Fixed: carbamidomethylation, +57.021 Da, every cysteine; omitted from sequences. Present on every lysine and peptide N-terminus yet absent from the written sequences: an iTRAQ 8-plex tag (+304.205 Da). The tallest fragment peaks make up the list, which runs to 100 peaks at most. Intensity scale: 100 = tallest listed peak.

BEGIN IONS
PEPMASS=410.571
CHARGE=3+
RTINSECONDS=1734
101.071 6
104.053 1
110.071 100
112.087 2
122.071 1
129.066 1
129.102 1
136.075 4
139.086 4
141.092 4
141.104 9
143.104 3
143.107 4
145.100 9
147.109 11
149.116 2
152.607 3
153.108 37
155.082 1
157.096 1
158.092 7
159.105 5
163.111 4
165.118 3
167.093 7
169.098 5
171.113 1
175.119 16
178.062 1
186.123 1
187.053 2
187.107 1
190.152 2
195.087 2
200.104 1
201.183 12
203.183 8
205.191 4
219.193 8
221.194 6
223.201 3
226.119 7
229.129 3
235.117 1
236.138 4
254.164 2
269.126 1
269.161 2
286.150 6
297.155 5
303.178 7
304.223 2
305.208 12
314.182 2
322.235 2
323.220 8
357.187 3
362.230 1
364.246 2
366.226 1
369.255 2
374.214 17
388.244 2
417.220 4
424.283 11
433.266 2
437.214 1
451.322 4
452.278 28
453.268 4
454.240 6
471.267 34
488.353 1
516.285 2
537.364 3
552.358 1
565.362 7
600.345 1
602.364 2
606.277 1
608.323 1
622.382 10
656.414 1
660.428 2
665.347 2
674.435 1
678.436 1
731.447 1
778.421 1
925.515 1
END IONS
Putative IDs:
* FLGHPAGAR (high, 99%)
Modifications: only the fixed ones | Bonds covered: 7 of 8 | Residues the ladder does not order: G7-A8
Peak labels:
m/z 110.071: H immonium
m/z 471.267: y5
m/z 452.278: b1
m/z 374.214: y4
m/z 175.119: y1
m/z 424.283: a1
m/z 622.382: b3
m/z 303.178: y3
m/z 158.092: y1-NH3
m/z 565.362: b2
m/z 167.093: int GH-CO
m/z 226.119: int PAG
m/z 101.071: int AG-CO
m/z 286.150: y3-NH3
m/z 454.240: y5-NH3
m/z 297.155: int PAGA
m/z 169.098: int PA
m/z 236.138: y5++
m/z 357.187: y4-NH3
m/z 229.129: y2-NH3
m/z 537.364: a2
m/z 112.087: R-NH3 immonium
m/z 195.087: int GH
m/z 665.347: y7
m/z 608.323: y6
m/z 235.117: int HP
m/z 129.066: int AG
m/z 200.104: int AGA
m/z 171.113: int LG
m/z 778.421: y8

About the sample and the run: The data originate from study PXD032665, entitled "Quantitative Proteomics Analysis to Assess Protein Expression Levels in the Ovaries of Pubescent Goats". Species of origin: Capra hircus. Peptides were produced with trypsin as the protease. Data were collected on Q Exactive HF.